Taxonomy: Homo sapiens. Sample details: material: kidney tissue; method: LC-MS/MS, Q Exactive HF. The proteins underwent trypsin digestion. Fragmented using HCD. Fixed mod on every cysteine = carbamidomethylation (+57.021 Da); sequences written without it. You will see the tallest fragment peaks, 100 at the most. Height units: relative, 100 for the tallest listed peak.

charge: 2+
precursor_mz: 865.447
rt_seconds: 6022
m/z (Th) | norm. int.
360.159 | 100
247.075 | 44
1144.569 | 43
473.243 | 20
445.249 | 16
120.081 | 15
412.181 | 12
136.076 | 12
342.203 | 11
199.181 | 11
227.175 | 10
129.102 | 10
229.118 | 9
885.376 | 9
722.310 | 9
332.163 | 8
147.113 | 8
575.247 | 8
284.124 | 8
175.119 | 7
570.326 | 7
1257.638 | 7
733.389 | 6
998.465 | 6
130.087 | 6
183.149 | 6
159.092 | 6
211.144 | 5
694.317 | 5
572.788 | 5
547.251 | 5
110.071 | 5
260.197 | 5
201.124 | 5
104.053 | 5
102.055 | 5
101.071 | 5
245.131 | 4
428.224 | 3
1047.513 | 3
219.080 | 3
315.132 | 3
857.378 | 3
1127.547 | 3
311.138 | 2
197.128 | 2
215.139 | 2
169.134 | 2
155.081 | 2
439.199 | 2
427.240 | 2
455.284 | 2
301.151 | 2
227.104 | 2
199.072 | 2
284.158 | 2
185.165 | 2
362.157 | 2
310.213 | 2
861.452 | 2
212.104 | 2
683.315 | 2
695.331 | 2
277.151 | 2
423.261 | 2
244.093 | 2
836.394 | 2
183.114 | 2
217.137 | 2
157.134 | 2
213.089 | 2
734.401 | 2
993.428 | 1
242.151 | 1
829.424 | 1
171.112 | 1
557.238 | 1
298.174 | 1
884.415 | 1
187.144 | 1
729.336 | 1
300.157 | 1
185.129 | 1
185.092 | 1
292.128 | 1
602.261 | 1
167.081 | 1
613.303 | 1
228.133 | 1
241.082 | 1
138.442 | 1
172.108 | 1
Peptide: MDLIIPGEQYFYLK (prob. 0.99)
PTMs: none
Chemical formula: C83H124N16O22S
Source protein: Pleckstrin homology domain-containing family A member 8 (PLEKHA8, Q96JA3)
Measured neutral mass: 1728.879 Da
Residues whose order the peaks leave open: M1-D2, G7-E8
Peak annotations:
  360.159 b3
  247.075 b2
  1144.569 y9
  473.243 b4
  445.249 a4
  120.081 imm(F)
  412.181 int. PGEQ
  136.076 imm(Y)
  342.203 int. DLI
  199.181 int. LI-CO
  227.175 int. LI
  129.102 y1-H2O
  229.118 int. DL
  722.310 int. PGEQYF
  332.163 a3
  147.113 y1
  575.247 int. PGEQY
  284.124 int. PGE
  570.326 y4
  733.389 y5
  130.087 y1-NH3
  183.149 int. IP-CO
  211.144 int. IP
  572.788 y9^2
  260.197 y2
  201.124 int. DL-CO
  104.053 imm(M)
  102.055 imm(E)
  101.071 imm(Q)
  1047.513 y8
  219.080 a2
  315.132 int. GEQ
  1127.547 y9-NH3
  311.138 int. YF
  155.081 int. PG
  439.199 int. QYF
  455.284 int. DLII
  861.452 y6
  423.261 y3
  292.128 int. QY
  602.261 int. QYFY